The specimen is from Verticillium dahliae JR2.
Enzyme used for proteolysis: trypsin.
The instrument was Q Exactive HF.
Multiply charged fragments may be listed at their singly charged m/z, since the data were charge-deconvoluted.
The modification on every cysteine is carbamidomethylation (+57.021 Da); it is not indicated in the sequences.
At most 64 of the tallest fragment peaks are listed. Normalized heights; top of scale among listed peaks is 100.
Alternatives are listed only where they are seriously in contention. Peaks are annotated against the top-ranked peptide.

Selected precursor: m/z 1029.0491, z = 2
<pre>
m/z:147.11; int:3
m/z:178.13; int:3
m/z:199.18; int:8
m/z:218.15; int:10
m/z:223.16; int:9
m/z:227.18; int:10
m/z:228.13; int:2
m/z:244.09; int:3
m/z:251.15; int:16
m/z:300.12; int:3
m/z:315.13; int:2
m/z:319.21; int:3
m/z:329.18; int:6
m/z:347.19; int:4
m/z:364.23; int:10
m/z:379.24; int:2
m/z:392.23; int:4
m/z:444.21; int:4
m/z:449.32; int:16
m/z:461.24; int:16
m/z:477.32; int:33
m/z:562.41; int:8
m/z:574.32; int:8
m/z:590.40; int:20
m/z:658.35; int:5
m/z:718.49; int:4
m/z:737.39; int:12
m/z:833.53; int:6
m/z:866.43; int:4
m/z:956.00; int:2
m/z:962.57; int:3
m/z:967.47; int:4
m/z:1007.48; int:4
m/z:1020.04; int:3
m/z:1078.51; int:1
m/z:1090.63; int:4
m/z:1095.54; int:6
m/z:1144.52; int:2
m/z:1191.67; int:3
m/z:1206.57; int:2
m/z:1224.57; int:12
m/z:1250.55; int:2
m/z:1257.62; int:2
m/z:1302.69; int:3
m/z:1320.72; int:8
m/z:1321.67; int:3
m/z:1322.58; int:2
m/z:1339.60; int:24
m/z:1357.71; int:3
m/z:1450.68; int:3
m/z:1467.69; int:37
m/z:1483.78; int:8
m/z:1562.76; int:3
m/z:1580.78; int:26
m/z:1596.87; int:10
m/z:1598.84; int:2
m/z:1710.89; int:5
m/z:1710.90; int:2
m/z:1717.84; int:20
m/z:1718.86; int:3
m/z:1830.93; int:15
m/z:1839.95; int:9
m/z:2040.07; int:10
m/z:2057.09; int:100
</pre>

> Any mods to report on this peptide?
No, there is none to report.

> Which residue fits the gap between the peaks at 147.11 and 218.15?
The residue matching the gap of 71.04 is alanine (A), residue mass 71.04.

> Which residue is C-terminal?
The residue is lysine (K).

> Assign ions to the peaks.
m/z 147.11: y1+ +K
m/z 218.15: y2+ +A
m/z 347.19: y3+ +E
m/z 461.24: y4+ +N
m/z 574.32: y5+ +L
m/z 737.39: y6+ +Y
m/z 866.43: y7+ +E
m/z 967.47: y8+ +T
m/z 1095.54: y9+ +Q
m/z 1224.57: y10+ +E
m/z 1339.60: y11+ +D
m/z 1467.69: y12+ +K
m/z 1580.78: y13+ +L
m/z 1717.84: y14+ +H
m/z 1830.93: y15+ +L
m/z 227.18: b2+ +II
m/z 477.32: b4+ +LH
m/z 590.40: b5+ +L
m/z 718.49: b6+ +K
m/z 833.53: b7+ +D
m/z 962.57: b8+ +E
m/z 1090.63: b9+ +Q
m/z 1191.67: b10+ +T
m/z 1320.72: b11+ +E
m/z 1483.78: b12+ +Y
m/z 1596.87: b13+ +L
m/z 1710.90: b14+ +N
m/z 1839.95: b15+ +E
m/z 956.00: b16++ +A
m/z 329.18: y3-H2O+
m/z 444.21: y4-NH3+
m/z 1078.51: y9-NH3+
m/z 1206.57: y10-H2O+
m/z 1322.58: y11-NH3+
m/z 1450.68: y12-NH3+
m/z 1562.76: y13-H2O+
m/z 1302.69: b11-H2O+
m/z 199.18: a2+
m/z 449.32: a4+
m/z 562.41: a5+
m/z 1020.04: parent-H2O++
m/z 2057.09: parent+
m/z 223.16: internal LH-CO
m/z 228.13: internal LN
m/z 244.09: internal NE
m/z 251.15: internal LH
m/z 315.13: internal NEA
m/z 364.23: internal ILH
m/z 379.24: internal HLK

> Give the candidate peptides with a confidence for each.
{"IILHLKDEQTEYLNEAK": 0.99}

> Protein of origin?
Histidine kinase/HSP90-like ATPase domain-containing protein (BJF96_g10073, A0AA44W839), residues 172 to 188 (not unique: other genes encoding it, 1).